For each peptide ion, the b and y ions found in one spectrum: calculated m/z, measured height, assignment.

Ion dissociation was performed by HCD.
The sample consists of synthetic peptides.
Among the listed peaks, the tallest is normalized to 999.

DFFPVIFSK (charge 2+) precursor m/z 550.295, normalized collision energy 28
147.11	31 <y(1)>
234.14	19 <y(2)>
263.10	534 <b(2)>
345.71	175 <y(6)++>
381.21	57 <y(3)>
410.17	66 <b(3)>
419.25	268 <y(7)++>
494.30	55 <y(4)>
593.37	46 <y(5)>
690.42	999 <y(6)>
837.49	333 <y(7)>

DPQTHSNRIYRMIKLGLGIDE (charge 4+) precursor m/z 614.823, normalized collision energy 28
148.06	999 <y(1)>
213.09	131 <b(2)>
263.09	810 <y(2)>
341.15	63 <b(3)>
376.17	43 <y(3)>
442.19	86 <b(4)>
544.80	53 <y(10)++>
597.67	41 <y(15)+++>
626.68	106 <y(16)+++>
672.37	357 <y(17)+++>
675.37	143 <b(17)+++>
694.37	512 <b(18)+++>
706.05	657 <y(18)+++>
732.07	965 <b(19)+++>
748.74	561 <y(19)+++>
770.41	802 <b(20)+++>

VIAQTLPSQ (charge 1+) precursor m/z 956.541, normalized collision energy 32
147.08	160 <y(1)>
213.16	258 <b(2)>
234.11	223 <y(2)>
284.20	104 <b(3)>
331.16	999 <y(3)>
412.26	81 <b(4)>
444.25	198 <y(4)>
513.30	266 <b(5)>
545.29	4 <y(5)>
626.39	42 <b(6)>
673.35	3 <y(6)>

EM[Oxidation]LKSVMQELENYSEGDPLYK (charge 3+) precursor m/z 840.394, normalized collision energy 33
147.11	142 <y(1)>
277.09	106 <b(2)>
310.18	292 <y(2)>
390.17	67 <b(3)>
423.26	26 <y(3)>
482.24	96 <b(8)++>
518.26	31 <b(4)>
520.31	999 <y(4)>
546.76	129 <b(9)++>
605.30	33 <b(5)>
635.34	51 <y(5)>
692.36	218 <y(6)>
704.36	90 <b(6)>
806.37	48 <b(13)++>
821.40	191 <y(7)>
835.41	85 <b(7)>
908.44	551 <y(8)>
963.46	87 <b(8)>
1071.50	131 <y(9)>
1092.51	114 <b(9)>
1185.54	173 <y(10)>
1205.59	37 <b(10)>
1314.58	92 <y(11)>

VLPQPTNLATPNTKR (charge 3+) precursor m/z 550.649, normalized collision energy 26
175.12	20 <y(1)>
213.16	187 <b(2)>
308.18	95 <y(5)++>
358.71	37 <y(6)++>
394.22	5 <y(7)++>
507.79	7 <y(9)++>
518.30	30 <y(4)>
558.31	12 <y(10)++>
606.84	901 <y(11)++>
615.36	187 <y(5)>
670.87	53 <y(12)++>
716.40	95 <y(6)>
719.39	999 <y(13)++>
775.94	19 <y(14)++>
787.44	59 <y(7)>
900.53	7 <y(8)>
1014.57	13 <y(9)>
1212.67	106 <y(11)>

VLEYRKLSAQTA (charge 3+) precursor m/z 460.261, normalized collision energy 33
191.10	999 <y(2)>
213.16	825 <b(2)>
342.20	87 <b(3)>
437.76	58 <y(8)++>
519.29	105 <y(9)++>
583.81	311 <y(10)++>
594.84	119 <b(10)++>
640.35	483 <y(11)++>
661.37	726 <b(5)>

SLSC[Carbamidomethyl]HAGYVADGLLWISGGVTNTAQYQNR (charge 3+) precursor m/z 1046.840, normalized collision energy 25
175.12	14 <y(1)>
289.16	11 <y(2)>
417.22	19 <y(3)>
580.28	41 <y(4)>
609.76	14 <b(12)++>
666.31	19 <b(13)++>
708.34	37 <y(5)>
722.85	33 <b(14)++>
779.38	16 <y(6)>
815.89	57 <b(15)++>
847.92	11 <y(15)++>
872.43	16 <b(16)++>
880.43	35 <y(7)>
975.44	14 <b(9)>
994.47	43 <y(8)>
1047.02	999 <y(19)++>
1095.52	109 <y(9)>
1194.59	16 <y(10)>
1251.61	19 <y(11)>
1308.63	65 <y(12)>
1395.66	89 <y(13)>
1444.69	46 <b(14)>
1508.75	50 <y(14)>
1630.77	14 <b(15)>

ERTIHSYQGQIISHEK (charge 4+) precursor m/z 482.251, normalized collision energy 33
147.11	415 <y(1)>
207.11	44 <y(3)++>
250.63	55 <y(4)++>
276.16	145 <y(2)>
286.15	31 <b(2)>
307.17	92 <y(5)++>
319.17	146 <b(5)++>
347.19	23 <y(9)+++>
358.18	19 <b(9)+++>
362.69	241 <b(6)++>
363.71	22 <y(6)++>
387.20	49 <b(3)>
413.21	262 <y(3)>
444.22	233 <b(7)++>
456.25	30 <y(8)++>
500.25	999 <y(4)>
508.25	597 <b(8)++>
520.28	34 <y(9)++>
536.76	761 <b(9)++>
600.79	726 <b(10)++>
613.33	637 <y(5)>
637.34	238 <b(5)>
657.33	81 <b(11)++>
724.37	99 <b(6)>
726.41	200 <y(6)>
887.44	123 <b(7)>
911.49	30 <y(8)>
1072.52	59 <b(9)>

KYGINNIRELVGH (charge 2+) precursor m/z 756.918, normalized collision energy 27
156.08	999 <y(1)>
213.10	808 <y(2)>
292.17	90 <b(2)>
312.17	204 <y(3)>
425.25	43 <y(4)>
462.27	56 <b(4)>
601.34	56 <b(10)++>
611.34	335 <y(11)++>
650.87	269 <b(11)++>
679.38	208 <b(12)++>
692.87	582 <y(12)++>
710.39	175 <y(6)>
803.44	51 <b(7)>
823.48	72 <y(7)>
937.52	118 <y(8)>
1051.56	286 <y(9)>
1201.67	86 <b(10)>
1221.67	316 <y(11)>
1300.74	237 <b(11)>
1357.76	228 <b(12)>
1384.73	116 <y(12)>

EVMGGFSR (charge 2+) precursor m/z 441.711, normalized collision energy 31
175.12	74 <y(1)>
229.12	105 <b(2)>
262.15	64 <y(2)>
327.66	22 <y(6)++>
409.22	53 <y(3)>
466.24	178 <y(4)>
523.26	999 <y(5)>
654.30	719 <y(6)>
753.37	22 <y(7)>

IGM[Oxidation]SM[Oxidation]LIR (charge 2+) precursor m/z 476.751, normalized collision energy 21
171.11	240 <b(2)>
175.12	391 <y(1)>
288.20	153 <y(2)>
318.15	183 <b(3)>
391.70	787 <y(6)++>
401.29	145 <y(3)>
405.18	38 <b(4)>
420.21	474 <y(7)++>
548.32	121 <y(4)>
552.22	50 <b(5)>
635.35	608 <y(5)>
665.30	103 <b(6)>
778.38	134 <b(7)>
782.39	280 <y(6)>
839.41	999 <y(7)>

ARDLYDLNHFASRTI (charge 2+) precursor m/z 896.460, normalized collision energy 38
228.15	162 <b(2)>
343.17	322 <b(3)>
389.25	66 <y(3)>
476.28	97 <y(4)>
547.32	164 <y(5)>
549.77	324 <b(9)++>
619.32	97 <b(5)>
623.30	103 <b(10)++>
658.82	113 <b(11)++>
694.39	186 <y(6)>
734.35	999 <b(6)>
780.39	129 <b(13)++>
830.91	80 <b(14)++>
945.49	330 <y(8)>
961.47	668 <b(8)>
1058.57	653 <y(9)>
1098.53	159 <b(9)>
1173.60	170 <y(10)>
1336.66	153 <y(11)>
1449.75	121 <y(12)>

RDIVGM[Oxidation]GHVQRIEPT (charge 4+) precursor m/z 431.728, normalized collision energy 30
120.07	126 <y(1)>
217.12	380 <y(2)>
272.14	507 <b(2)>
346.16	9 <y(3)>
385.22	999 <b(3)>
395.20	10 <y(10)+++>
422.56	45 <b(11)+++>
441.72	31 <b(8)++>
460.25	26 <b(12)+++>
490.27	33 <y(8)++>
503.26	212 <b(13)+++>
518.78	41 <y(9)++>
523.27	15 <y(14)+++>
535.62	29 <b(14)+++>
541.31	76 <b(5)>
615.35	28 <y(5)>
620.81	240 <y(11)++>
670.34	18 <y(12)++>
743.40	69 <y(6)>
754.39	11 <b(13)++>
842.47	73 <y(7)>
1036.55	23 <y(9)>

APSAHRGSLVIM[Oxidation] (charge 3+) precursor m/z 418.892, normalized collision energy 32
166.05	999 <y(1)>
169.10	89 <b(2)>
256.13	38 <b(3)>
279.14	131 <y(2)>
327.17	13 <b(4)>
339.18	10 <b(7)++>
382.69	179 <b(8)++>
439.24	360 <b(9)++>
464.23	5 <b(5)>
488.77	103 <b(10)++>
620.33	14 <b(6)>
764.38	66 <b(8)>
877.46	256 <b(9)>
976.53	163 <b(10)>